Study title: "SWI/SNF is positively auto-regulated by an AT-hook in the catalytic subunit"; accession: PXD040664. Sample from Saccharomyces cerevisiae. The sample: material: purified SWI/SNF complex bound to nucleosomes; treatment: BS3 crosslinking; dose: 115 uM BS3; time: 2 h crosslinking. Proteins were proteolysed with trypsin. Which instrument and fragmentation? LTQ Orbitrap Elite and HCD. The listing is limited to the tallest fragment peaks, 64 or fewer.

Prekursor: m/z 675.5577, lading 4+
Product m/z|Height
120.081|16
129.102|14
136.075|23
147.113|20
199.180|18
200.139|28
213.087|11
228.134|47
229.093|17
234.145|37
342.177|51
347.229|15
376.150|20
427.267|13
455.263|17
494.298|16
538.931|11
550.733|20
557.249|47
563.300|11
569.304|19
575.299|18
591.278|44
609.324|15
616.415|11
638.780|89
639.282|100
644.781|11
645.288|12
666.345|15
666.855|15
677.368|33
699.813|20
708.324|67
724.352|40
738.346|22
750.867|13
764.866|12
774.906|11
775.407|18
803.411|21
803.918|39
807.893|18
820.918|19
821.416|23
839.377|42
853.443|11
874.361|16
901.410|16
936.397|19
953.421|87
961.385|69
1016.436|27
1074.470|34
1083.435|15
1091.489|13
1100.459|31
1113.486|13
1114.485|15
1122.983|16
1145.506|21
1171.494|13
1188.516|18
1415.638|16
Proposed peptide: INNISAEDRADTDLAM(+15.99)NDDDFLSK
Estimated confidence: very high, 99%
Protein: Transcription regulatory protein SNF2 (SNF2, P22082) | Measured neutral mass: 2698.202 Da | Residues the ladder does not order: I1-N2, S5-D13
Annotation: 147.113: y1, 234.145: y2, 347.229: y3, 494.298: y4, 609.324: y5, 724.352: y6, 839.377: y7, 953.421: y8, 1100.459: y9, 550.733: y9 2+, 1171.494: y10, 1122.983: y20 2+, 228.134: b2, 342.177: b3, 455.263: b4, 1415.638: b13, 708.324: b13 2+, 764.866: b14 2+, 129.102: y1-H2O, 936.397: y8-NH3, 1083.435: y9-NH3, 591.278: b11-H2O 2+, 699.813: b13-NH3 2+, 200.139: a2, 427.267: a4, 229.093: internal NN, 120.081: Imm-F